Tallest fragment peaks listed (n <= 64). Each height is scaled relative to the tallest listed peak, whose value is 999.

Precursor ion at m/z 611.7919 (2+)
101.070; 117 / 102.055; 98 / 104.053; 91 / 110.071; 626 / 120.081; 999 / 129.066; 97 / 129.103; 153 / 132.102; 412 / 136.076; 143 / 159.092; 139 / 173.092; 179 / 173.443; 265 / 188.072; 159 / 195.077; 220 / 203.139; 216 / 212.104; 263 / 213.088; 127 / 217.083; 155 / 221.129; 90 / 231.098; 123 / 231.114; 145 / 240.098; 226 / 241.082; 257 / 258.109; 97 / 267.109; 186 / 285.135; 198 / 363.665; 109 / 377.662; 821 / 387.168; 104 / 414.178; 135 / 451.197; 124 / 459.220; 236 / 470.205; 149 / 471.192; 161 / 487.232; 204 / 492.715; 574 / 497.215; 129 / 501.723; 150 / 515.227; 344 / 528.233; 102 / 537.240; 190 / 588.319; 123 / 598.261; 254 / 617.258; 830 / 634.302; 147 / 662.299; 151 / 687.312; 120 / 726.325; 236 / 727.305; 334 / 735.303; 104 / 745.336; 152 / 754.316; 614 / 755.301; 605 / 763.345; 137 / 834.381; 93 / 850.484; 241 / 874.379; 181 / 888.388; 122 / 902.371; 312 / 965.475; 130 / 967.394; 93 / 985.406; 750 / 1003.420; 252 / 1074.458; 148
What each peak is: 132.102 (y1 +I) | 203.139 (y2 +A) | 588.319 (y5 +HFT) | 965.475 (y8 +FTE) | 258.109 (b2 +QE) | 240.098 (b2-H2O) | 241.082 (b2-NH3) | 387.168 (b3-H2O) | 617.258 (b5-H2O) | 754.316 (b6-H2O) | 755.301 (b6-NH3) | 377.662 (b6-H2O²⁺) | 902.371 (b7-NH3) | 451.197 (b7-H2O²⁺) | 1003.420 (b8-NH3) | 501.723 (b8-H2O²⁺) | 1074.458 (b9-NH3) | 537.240 (b9-H2O²⁺) | 101.070 (a1) | 173.092 (TA internal) | 213.088 (TE-H2O internal) | 231.098 (TE internal) | 267.109 (EH internal) | 285.135 (HF internal) | 414.178 (EHF internal) | 515.227 (FTEH internal) | 102.055 (imm(E)) | 110.071 (imm(H)) | 120.081 (imm(F))
Sequences that fit:
#1 QEFTEHFTAI [probable, 90%]
Elemental formula: C56H79N13O18 | Calculated monoisotopic mass: 1221.5666 Da | Share of listed intensity explained: 57% | Bond coverage: 4 of 9 | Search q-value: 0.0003 | Organism: Homo sapiens | Precursor neutral mass: 1221.569 Da | Order not fixed by the main ion series: Q1-E2, F3-E5, H6-T8

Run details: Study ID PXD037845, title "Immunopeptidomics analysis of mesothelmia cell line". The sample material stems from Homo sapiens. Was there a digestion step? No, the peptides were measured without protease treatment. Note that the instrument was Orbitrap Fusion.